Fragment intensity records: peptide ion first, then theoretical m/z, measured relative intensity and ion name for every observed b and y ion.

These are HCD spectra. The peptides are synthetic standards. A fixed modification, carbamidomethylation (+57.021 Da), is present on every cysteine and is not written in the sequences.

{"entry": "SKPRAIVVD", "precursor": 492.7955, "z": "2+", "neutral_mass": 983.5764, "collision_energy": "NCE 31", "m_z": [134.045,216.134,233.113,327.208,332.182,376.742,385.232,426.277,449.279,469.288,540.325,653.409,672.404,752.478,769.457,851.546], "rel": [1500,3101,5000,1100,200,6802,100,3899,200,100,200,2300,100,9302,10000,1000], "assignment": ["y1","b2","y2","b6++","y3","b7++","y7++","b8++","y8++","b4","b5","b6","y6","b7","y7","b8"]}

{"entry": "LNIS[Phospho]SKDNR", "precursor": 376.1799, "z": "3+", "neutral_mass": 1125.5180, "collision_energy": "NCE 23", "m_z": [175.119,228.134,266.646,289.162,310.162,393.661,404.189,507.224,532.284,619.316,786.314], "rel": [300,2500,100,3701,1000,1200,1300,10000,200,800,800], "assignment": ["y1","b2","y4++","y2","y5++","y6++","y3","y8++","y4","y5","y6"]}

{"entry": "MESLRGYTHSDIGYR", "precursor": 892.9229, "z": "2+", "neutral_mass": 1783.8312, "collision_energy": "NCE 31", "m_z": [175.119,261.090,348.122,395.204,508.288,617.308,623.315,639.283,662.823,695.825,710.347,724.335,762.881,805.867,837.392,847.406,938.440,948.453,1075.499,1111.517,1162.531,1168.538,1277.558,1390.642,1610.727], "rel": [1400,200,300,500,10000,800,200,1801,300,300,400,900,3301,300,200,800,300,600,400,300,200,1500,7002,300,400], "assignment": ["y1","b2","b3","y3","y4","b5","y5","b11++","y11++","b12++","y6","b13++","y13++","b14++","b7","y7","b8","y8","b9","y9","b10","y10","b11","b12","b14"]}

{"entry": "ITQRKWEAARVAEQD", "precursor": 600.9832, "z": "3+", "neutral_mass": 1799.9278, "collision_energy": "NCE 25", "m_z": [134.045,215.139,262.103,407.240,471.761,507.280,587.778,620.849,627.394,670.383,705.902,770.423,788.390,793.905,834.452,844.429,859.427,988.469], "rel": [2961,740,1481,1481,2221,740,740,740,1110,740,2591,10000,1110,2591,5923,3331,1851,740], "assignment": ["y1","b2","y2","b6++","b7++","b8++","y10++","b10++","b5","b11++","b12++","b13++","y7","y13++","b14++","y14++","y8","y9"]}

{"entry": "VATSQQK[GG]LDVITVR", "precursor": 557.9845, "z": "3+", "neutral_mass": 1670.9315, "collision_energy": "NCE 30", "m_z": [171.113,175.119,244.663,272.160,274.187,375.235,429.227,487.251,488.319,529.322,587.388,593.351,615.310,649.359,657.380,700.896,702.414,751.420,786.939,815.499,857.448,970.532,1057.636,1085.559,1185.695], "rel": [4600,1500,200,600,700,4399,400,300,6299,700,4099,700,600,1200,500,1100,10000,3201,1899,5098,800,200,1801,300,1100], "assignment": ["b2","y1","y4++","b3","y2","y3","b7++","b5","y4","y8++","y5","y9++","b6","b11++","y10++","y11++","y6","y12++","y13++","y7","b7","b8","y8","b9","y9"]}

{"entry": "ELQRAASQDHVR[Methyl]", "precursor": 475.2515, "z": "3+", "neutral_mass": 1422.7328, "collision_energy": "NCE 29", "m_z": [189.135,213.135,243.134,270.648,288.203,299.669,334.677,335.188,378.193,378.704,413.712,425.262,449.230,527.281,540.289,568.776,591.310,598.331,647.852,668.347,669.368,755.379,756.400,826.417,884.458,999.485], "rel": [2300,3301,700,1100,2300,200,600,500,2500,500,500,5098,800,2200,6001,600,10000,700,3101,2200,1700,2600,1801,500,400,1000], "assignment": ["y1","y3++","b2","y4++","y2","b5++","y5++","b6++","y6++","b7++","y7++","y3","y8++","y9++","y4","b10++","y10++","b5","y11++","y5","b6","y6","b7","y7","b8","b9"]}

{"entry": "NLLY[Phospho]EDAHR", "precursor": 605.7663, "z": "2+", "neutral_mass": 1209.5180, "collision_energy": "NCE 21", "m_z": [175.119,228.134,312.178,341.218,383.215,435.661,492.203,498.242,548.745,584.248,627.284,713.291,828.318,870.314,899.355,983.398,1036.414], "rel": [1300,6401,800,3401,1100,100,9800,900,3501,1300,2400,500,600,10000,100,9800,1000], "assignment": ["y1","b2","y2","b3","y3","y6++","y7++","y4","y8++","b4","y5","b5","b6","y6","b7","y7","b8"]}

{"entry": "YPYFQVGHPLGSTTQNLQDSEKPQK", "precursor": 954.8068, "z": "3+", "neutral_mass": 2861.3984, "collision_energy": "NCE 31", "m_z": [147.113,261.123,275.171,372.224,424.187,480.243,496.735,500.319,536.785,545.261,571.255,593.807,601.803,629.362,630.314,657.836,673.830,699.314,708.360,716.394,724.354,758.884,774.878,798.382,802.400,830.910,831.421,838.907,855.404,887.453,895.928,935.979,952.471,959.479,992.462,1004.508,1016.500,1033.019,1072.563,1074.013,1082.553,1089.515,1146.583,1186.606,1202.599,1220.117,1259.621,1294.624,1301.648,1314.665,1346.653,1350.175,1415.713,1516.760,1548.748,1603.792,1660.814,1676.807,1790.850,1870.950,1903.934], "rel": [600,5298,600,10000,2000,100,1000,2600,400,400,1100,300,400,600,500,100,300,900,400,2700,100,100,200,1000,400,600,3501,700,600,700,1400,2600,400,2600,2800,300,100,1100,1700,500,1000,300,300,2000,600,800,300,100,1000,500,200,300,500,200,200,300,700,200,100,600,200], "assignment": ["y1","b2","y2","y3","b3","y8++","b8++","y4","y9++","b9++","b4","y10++","b10++","y5","b11++","y11++","b12++","b5","y12++","y6","b13++","y13++","b14++","b6","y14++","y15++","y7","b15++","b7","y16++","b16++","y17++","b17++","y8","b8","y18++","b18++","y19++","y9","b19++","y20++","b9","y21++","y10","b10","y22++","b11","b23++","y23++","y11","b12","y24++","y12","y13","b14","y14","y15","b15","b16","y17","b17"]}

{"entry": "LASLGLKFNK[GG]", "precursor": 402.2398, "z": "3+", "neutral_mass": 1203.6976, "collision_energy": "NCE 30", "m_z": [131.081,185.128,261.156,272.160,375.199,382.227,442.266,467.279,510.795,522.267,546.314,650.362,763.446,820.468,933.552], "rel": [1100,10000,4399,2400,2500,2800,400,700,200,2600,400,3101,9902,8599,600], "assignment": ["y1++","b2","y1","b3","y2","y5++","b5","y7++","y8++","y3","y9++","y4","y5","y6","y7"]}

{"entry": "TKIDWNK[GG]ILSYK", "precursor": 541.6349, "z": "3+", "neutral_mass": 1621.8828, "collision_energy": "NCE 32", "m_z": [147.113,230.150,310.176,343.234,397.208,458.261,490.282,500.764,510.292,583.322,623.376,644.340,697.377,758.383,761.425,865.514,979.557,1000.521], "rel": [4299,3401,3101,1200,7798,2100,700,1899,10000,1899,7100,1200,1300,1100,1600,1899,1400,1100], "assignment": ["y1","b2","y2","b3","y3","b4","y7++","b7++","y4","y8++","y5","b5","y10++","b6","y11++","y6","y7","b7"]}

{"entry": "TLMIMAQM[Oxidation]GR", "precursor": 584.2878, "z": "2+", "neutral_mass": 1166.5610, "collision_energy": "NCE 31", "m_z": [175.119,215.139,232.140,346.180,355.160,379.176,411.702,459.264,477.222,507.234,578.271,709.312,822.396,936.435,953.437,1066.521], "rel": [700,10000,600,4600,400,700,400,700,400,1500,4600,9102,5298,200,5298,100], "assignment": ["y1","b2","y2","b3","y6++","y3","y7++","b4","y8++","y4","y5","y6","y7","b8","y8","y9"]}